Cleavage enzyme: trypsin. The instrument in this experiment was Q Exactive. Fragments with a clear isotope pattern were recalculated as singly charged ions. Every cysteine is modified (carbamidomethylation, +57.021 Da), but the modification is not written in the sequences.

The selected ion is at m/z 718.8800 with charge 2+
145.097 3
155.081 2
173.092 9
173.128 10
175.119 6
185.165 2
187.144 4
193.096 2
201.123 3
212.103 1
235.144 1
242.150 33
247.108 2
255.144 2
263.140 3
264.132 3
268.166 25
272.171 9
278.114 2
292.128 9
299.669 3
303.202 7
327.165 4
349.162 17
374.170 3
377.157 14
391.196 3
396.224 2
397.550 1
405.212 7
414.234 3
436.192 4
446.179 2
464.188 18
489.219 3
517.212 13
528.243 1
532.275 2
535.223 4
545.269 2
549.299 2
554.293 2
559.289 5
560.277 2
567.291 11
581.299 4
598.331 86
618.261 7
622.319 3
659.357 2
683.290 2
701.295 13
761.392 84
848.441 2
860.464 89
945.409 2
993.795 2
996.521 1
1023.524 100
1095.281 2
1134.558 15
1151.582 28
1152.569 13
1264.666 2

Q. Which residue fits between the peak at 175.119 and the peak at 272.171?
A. The match is proline (P): gap 97.052, residue mass 97.053.

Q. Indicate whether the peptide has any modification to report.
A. No.

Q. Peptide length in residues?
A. The peptide has 12 residues.

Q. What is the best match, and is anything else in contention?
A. ATIQYVYPQTPR (0.99)

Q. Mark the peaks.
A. 145.10 a2, 155.08 b2-18, 173.09 b2, 175.12 y1, 235.14 internal YV-28, 242.15 internal IQ, 255.14 y2-17, 263.14 internal YV, 264.13 internal QY-28, 268.17 b3-18, 272.17 y2, 292.13 internal QY, 327.17 internal PQT, 391.20 internal QYV, 396.22 b4-18, 405.21 internal IQY, 414.23 b4, 559.29 b5-18, 567.29 y9-18^2+, 581.30 y5-17, 598.33 y5, 761.39 y6, 860.46 y7, 1023.52 y8, 1134.56 y9-17, 1151.58 y9, 1264.67 y10

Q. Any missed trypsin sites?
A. Zero missed sites.

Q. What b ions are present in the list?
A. b2 and b4.

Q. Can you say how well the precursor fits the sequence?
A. The calculated m/z comes out at 718.8803, for an error of -0.4 ppm.